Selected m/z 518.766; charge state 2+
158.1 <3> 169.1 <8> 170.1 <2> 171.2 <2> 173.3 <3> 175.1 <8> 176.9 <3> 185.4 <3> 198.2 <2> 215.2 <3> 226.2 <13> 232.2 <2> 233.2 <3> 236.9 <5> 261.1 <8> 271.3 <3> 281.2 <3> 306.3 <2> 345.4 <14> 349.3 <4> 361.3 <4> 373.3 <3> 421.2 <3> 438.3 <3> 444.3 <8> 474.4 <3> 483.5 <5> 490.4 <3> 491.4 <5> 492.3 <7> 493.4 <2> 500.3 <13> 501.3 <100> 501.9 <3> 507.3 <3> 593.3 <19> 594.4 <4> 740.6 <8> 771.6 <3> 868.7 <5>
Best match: APQFTM(+15.99)LGR
ID confidence: 99%
Formula: C45H73N13O13S
Calculated monoisotopic mass: 1035.5172 Da
Matched intensity: 29%
Bond coverage: 7 of 8
Precursor neutral mass: 1035.517 Da
Residues the ladder does not order: A1-P2
Peak identities:
158.1 <3>(y1-NH3) 169.1 <8>(b2) 170.1 <2>(?) 171.2 <2>(?) 173.3 <3>(?) 175.1 <8>(y1) 176.9 <3>(?) 185.4 <3>(?) 198.2 <2>(?) 215.2 <3>(y2-NH3) 226.2 <13>(?) 232.2 <2>(y2) 233.2 <3>(?) 236.9 <5>(?) 261.1 <8>(?) 271.3 <3>(?) 281.2 <3>(?) 306.3 <2>(?) 345.4 <14>(y3) 349.3 <4>(?) 361.3 <4>(?) 373.3 <3>(?) 421.2 <3>(?) 438.3 <3>(?) 444.3 <8>(b4) 474.4 <3>(?) 483.5 <5>(?) 490.4 <3>(?) 491.4 <5>(?) 492.3 <7>(y4) 493.4 <2>(y4 iso1) 500.3 <13>(?) 501.3 <100>(?) 501.9 <3>(?) 507.3 <3>(?) 593.3 <19>(y5) 594.4 <4>(y5 iso1) 740.6 <8>(y6) 771.6 <3>(?) 868.7 <5>(?)

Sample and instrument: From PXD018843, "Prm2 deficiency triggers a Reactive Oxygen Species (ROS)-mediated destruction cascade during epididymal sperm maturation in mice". Sample origin: Mus musculus. The study asks how loss of protamine 2 causes secondary sperm defects in mice. Epididymal sperm proteomes of Prm2-deficient, heterozygous and wild-type males were compared by label-free quantitative proteomics. Peptides were generated by digestion with trypsin. MS/MS on LTQ Orbitrap Elite, fragmentation by CID. MS2 resolution: low (0.5 m/z tolerance).